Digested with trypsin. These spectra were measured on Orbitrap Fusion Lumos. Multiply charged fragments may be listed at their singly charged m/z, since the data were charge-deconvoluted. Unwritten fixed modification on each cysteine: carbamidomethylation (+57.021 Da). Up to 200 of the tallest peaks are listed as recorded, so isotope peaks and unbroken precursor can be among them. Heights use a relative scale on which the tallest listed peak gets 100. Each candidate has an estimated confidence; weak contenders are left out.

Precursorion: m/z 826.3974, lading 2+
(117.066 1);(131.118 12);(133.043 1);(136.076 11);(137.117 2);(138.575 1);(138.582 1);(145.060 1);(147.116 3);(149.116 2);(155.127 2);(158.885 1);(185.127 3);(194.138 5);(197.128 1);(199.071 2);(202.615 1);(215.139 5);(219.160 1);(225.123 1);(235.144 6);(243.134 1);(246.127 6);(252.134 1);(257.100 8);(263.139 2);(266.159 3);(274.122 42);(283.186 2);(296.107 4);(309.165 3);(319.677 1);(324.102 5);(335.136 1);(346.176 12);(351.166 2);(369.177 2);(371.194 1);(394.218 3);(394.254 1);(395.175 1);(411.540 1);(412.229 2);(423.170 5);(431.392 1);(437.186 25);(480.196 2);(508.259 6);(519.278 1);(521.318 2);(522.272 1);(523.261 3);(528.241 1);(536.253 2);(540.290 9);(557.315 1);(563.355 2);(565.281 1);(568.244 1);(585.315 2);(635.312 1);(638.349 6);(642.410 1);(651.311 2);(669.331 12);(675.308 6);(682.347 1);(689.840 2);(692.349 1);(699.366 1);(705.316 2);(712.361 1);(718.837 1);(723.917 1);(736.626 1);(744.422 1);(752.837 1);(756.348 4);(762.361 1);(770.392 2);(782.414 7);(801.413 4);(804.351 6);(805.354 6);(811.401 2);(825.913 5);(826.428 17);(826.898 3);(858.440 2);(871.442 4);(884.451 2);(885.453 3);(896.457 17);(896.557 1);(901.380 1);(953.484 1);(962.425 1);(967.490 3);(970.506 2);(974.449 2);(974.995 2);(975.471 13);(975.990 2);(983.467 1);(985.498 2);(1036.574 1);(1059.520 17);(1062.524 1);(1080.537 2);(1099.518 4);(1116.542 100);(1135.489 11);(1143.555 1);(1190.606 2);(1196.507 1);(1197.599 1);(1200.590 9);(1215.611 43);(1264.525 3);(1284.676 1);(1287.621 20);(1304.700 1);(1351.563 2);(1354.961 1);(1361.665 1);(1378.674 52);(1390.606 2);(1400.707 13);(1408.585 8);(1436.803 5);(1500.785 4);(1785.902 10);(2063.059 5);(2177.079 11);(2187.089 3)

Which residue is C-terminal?
It is lysine (K).

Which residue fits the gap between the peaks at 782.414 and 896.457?
The interval measures 114.043 and matches asparagine (N), residue mass 114.043.

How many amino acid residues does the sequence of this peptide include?
13 residues long.

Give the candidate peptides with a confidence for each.
1. LCYVGYNIEQEQK[+8.0142], probability 0.99

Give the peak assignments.
133.043 imm. C(cam), 136.076 imm. Y, 137.117 y(1)-H2O+, 155.127 y(1)+, 215.139 internal-IE-CO, 225.123 internal-IE-H2O, 235.144 internal-YV-CO, 243.134 internal-IE, 246.127 a(2)+, 263.139 internal-YV, 266.159 y(2)-NH3+, 274.122 b(2)+, 283.186 y(2)+, 296.107 internal-CY-CO, 324.102 internal-CY, 335.136 internal-GYN, 371.194 internal-IEQ, 394.218 y(3)-H2O+, 412.229 y(3)+, 423.170 internal-CYV, 437.186 b(3)+, 508.259 a(4)+, 522.272 y(4)-H2O+, 523.261 y(4)-NH3+, 536.253 b(4)+, 540.290 y(4)+, 669.331 y(5)+, 689.840 y(11)++, 782.414 y(6)+, 896.457 y(7)+, 983.467 b(8)+, 1059.520 y(8)+, 1099.518 y(9)-NH3+, 1116.542 y(9)+, 1197.599 y(10)-H2O+, 1215.611 y(10)+, 1378.674 y(11)+